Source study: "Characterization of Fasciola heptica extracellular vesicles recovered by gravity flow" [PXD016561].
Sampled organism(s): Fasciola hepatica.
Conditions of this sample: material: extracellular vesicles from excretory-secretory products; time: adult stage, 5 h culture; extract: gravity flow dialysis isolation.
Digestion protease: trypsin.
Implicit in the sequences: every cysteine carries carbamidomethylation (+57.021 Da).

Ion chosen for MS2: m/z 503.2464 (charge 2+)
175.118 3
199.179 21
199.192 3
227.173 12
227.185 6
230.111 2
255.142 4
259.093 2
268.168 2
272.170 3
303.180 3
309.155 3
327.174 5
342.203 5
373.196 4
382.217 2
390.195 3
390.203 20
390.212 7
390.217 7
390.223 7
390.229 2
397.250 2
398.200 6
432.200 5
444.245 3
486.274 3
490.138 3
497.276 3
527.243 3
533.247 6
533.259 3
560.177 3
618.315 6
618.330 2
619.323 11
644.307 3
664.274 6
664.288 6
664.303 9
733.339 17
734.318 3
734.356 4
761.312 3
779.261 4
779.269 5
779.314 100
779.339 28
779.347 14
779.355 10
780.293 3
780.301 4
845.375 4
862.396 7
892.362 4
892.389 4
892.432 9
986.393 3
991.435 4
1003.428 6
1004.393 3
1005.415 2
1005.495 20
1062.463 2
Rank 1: IIDMTCPR
Posterior probability: 0.99
Elemental formula: C41H72N12O13S2
Precursor mass error: -0.1 ppm
Matched intensity: 36%
Protein match: Tetraspanin-CD63 receptor (D915_001956, A0A4E0RWJ1)
Species: Fasciola hepatica
Precursor neutral mass: 1004.478 Da
Fragment assignments: 779.31 -> y6, 199.18 -> a2, 227.17 -> b2, 533.25 -> y4, 664.29 -> y5, 432.20 -> y3, 342.20 -> b3, 255.14 -> y2-NH3, 892.39 -> y7, 734.32 -> b6, 175.12 -> y1, 272.17 -> y2
Likely co-fragmented peptide: VSVSAAEEDDLSQR (3+), giving 444.25 -> b5, 618.32 -> y5, 733.34 -> y6, 1062.46 -> y9